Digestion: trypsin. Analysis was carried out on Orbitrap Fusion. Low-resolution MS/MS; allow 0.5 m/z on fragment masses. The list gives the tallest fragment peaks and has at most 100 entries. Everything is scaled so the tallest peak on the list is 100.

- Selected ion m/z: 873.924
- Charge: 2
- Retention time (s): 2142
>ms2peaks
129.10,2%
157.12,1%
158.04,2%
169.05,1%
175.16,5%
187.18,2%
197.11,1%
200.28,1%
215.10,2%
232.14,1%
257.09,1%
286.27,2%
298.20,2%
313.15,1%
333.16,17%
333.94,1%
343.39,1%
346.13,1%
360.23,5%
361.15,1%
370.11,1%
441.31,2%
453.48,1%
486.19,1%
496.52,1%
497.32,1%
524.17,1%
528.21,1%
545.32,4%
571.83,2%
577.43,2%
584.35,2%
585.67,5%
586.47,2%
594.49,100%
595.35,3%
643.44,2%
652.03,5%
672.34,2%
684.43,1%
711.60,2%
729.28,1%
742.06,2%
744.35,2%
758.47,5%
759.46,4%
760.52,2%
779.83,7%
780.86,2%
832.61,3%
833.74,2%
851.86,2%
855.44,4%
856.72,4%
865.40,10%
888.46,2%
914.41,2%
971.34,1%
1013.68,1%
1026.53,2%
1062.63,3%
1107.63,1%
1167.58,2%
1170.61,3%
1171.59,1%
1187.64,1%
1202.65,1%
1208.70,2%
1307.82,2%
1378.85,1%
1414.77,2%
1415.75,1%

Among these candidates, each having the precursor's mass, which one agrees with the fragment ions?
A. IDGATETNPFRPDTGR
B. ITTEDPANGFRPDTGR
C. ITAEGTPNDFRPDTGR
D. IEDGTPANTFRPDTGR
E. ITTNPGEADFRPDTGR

Answer B: ITTEDPANGFRPDTGR. Counting the matched b and y ions gives 9 for A, 12 for B, 9 for C, 8 for D and 9 for E.

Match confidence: almost certain, 99%
Interpreted peaks:
175.16  y1
187.18  a2
298.20  b3-H2O
333.16  y3
545.32  y5
594.49  y11++
652.03  y12++
888.46  y8-NH3
1170.61  y11-NH3
1171.59  y11-NH3 M+1